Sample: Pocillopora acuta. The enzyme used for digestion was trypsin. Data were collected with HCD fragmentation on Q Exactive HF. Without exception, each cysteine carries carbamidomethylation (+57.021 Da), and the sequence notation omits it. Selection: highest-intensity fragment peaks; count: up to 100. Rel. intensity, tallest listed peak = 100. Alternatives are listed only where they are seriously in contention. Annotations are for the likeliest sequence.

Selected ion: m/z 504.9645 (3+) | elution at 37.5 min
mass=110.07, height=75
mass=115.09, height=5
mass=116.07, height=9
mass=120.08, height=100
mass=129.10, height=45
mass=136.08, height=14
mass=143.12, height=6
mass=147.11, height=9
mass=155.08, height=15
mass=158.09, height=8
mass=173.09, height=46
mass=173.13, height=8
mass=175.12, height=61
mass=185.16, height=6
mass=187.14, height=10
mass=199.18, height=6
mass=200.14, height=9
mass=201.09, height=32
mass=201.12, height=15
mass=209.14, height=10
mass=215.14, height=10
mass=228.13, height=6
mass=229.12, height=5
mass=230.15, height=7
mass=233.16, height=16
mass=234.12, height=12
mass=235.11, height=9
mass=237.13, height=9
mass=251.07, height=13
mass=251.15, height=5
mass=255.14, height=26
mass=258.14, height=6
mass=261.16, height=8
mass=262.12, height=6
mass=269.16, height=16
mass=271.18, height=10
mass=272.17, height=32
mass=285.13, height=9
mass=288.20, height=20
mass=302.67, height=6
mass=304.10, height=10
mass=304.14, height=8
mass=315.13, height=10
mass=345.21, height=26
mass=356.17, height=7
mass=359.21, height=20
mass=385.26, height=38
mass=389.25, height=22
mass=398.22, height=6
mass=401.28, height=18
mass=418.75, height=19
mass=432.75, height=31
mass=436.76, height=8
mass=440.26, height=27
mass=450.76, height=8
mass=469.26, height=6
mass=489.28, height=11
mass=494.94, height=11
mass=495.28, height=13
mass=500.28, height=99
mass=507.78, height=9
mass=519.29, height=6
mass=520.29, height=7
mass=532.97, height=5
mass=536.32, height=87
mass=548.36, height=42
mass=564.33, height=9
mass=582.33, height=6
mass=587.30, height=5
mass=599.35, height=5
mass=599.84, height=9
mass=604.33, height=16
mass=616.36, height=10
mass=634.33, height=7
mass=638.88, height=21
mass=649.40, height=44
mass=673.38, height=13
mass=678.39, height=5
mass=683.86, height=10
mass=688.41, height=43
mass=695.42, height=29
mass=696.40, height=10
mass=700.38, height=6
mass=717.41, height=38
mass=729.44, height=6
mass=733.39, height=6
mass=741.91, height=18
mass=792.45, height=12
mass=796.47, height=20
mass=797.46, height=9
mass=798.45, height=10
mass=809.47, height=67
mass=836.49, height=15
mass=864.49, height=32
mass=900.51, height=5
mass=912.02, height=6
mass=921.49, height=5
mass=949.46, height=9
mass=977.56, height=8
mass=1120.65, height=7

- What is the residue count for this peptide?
  13 amino acid residues.

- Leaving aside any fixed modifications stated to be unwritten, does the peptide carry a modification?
  None to report.

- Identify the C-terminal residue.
  Arginine, R.

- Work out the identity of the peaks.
  y1 = 175.12; y2 = 288.20; y3 = 389.25; y4 = 536.32; y5 = 649.40; y6 = 796.47; y10 = 1120.65; y11++ = 638.88; y12++ = 688.41; b2 = 237.13; b6 = 604.33; b6++ = 302.67; b7 = 717.41; b7++ = 359.21; b8 = 864.49; b8++ = 432.75; b9 = 977.56; b9++ = 489.28; y1-NH3 = 158.09; y2-NH3 = 271.18; y4-NH3 = 519.29; b6-NH3 = 587.30; b7-NH3 = 700.38; a2 = 209.14; a8 = 836.49; internal GGL = 228.13; H immonium = 110.07; F immonium = 120.08

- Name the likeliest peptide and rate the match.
  1) HVRPGGLFIFTLR 99%

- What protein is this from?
  Methyltransferase type 11 domain-containing protein (pdam_00024052, A0A3M6TCU1, Pocillopora damicornis), residues 158 to 170.

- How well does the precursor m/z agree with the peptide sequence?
  We calculate m/z 504.9648, so the error is -0.5 ppm.

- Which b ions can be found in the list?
  b2, b6, b7, b8 and b9.